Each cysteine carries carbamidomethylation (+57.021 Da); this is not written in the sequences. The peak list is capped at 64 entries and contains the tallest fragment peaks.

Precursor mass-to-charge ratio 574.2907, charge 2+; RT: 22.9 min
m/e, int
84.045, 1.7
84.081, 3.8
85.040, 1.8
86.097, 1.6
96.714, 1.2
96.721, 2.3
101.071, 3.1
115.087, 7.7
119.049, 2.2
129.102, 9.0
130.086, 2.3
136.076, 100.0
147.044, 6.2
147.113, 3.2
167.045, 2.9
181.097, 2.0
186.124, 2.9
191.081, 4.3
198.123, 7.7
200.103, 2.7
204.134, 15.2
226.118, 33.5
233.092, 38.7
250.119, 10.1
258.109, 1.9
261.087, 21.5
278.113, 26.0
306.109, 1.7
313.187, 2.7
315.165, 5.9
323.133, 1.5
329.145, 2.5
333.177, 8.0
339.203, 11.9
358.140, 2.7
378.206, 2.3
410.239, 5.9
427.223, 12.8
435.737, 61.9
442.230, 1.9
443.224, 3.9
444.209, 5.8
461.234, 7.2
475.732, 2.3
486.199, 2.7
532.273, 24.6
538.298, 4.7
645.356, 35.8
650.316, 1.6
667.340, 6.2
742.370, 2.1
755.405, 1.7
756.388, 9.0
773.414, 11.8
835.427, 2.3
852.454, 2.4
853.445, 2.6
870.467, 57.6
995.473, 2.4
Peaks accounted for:
| m/z | ion |
|---|---|
| 136.076 | Imm-Y |
| 435.737 | y8++ |
| 870.467 | y8 |
| 645.356 | y6 |
| 226.118 | internal-PQ |
| 278.113 | b2 |
| 532.273 | y5 |
| 261.087 | b2-NH3 |
| 204.134 | y2 |
| 427.223 | y8-NH3++ |
| 339.203 | internal-PQL |
| 773.414 | y7 |
| 250.119 | a2 |
| 756.388 | y7-NH3 |
| 129.102 | y1-H2O |
| 333.177 | y3 |
| 198.123 | internal-PQ-CO |
| 461.234 | y4 |
| 667.340 | internal-PQLAQE |
| 315.165 | y3-H2O |
| 410.239 | internal-PQLA |
| 444.209 | y4-NH3 |
| 538.298 | internal-PQLAQ |
| 443.224 | y4-H2O |
| 84.081 | Imm-K-NH3 |
| 147.113 | y1 |
| 101.071 | Imm-Q |
| 186.124 | y2-H2O |
| 313.187 | internal-QLA |
| 200.103 | internal-AQ |
| 486.199 | b4-NH3 |
| 358.140 | b3-NH3 |
| 853.445 | y8-NH3 |
| 329.145 | internal-AQE |
| 852.454 | y8-H2O |
| 378.206 | y7-H2O++ |
| 130.086 | y1-NH3 |
| 442.230 | internal-LAQE |
| 258.109 | internal-QE |
| 755.405 | y7-H2O |
| 84.045 | Imm-E-H2O |
| 86.097 | Imm-L/I |
Best hit: YNPQLAQEGK 0.99
Theoretical neutral mass: 1146.5669 Da
Explained intensity: 87%
Bonds covered: 8 of 9
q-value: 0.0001
Species: Moorella thermoacetica
Neutral mass: 1146.567 Da
Stretches of unproven order: Y1-N2

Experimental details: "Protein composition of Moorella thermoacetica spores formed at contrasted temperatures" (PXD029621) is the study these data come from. The biological material was derived from Moorella thermoacetica ATCC 39073. Sample conditions: strain: ATCC 39073; material: spores; treatment: sporulation at 55 °C; medium: meat liver agar; extract: total spore protein extract. Digestion protease: trypsin. The peptide ions were fragmented by HCD; the mass spectrometer was Exactive Plus.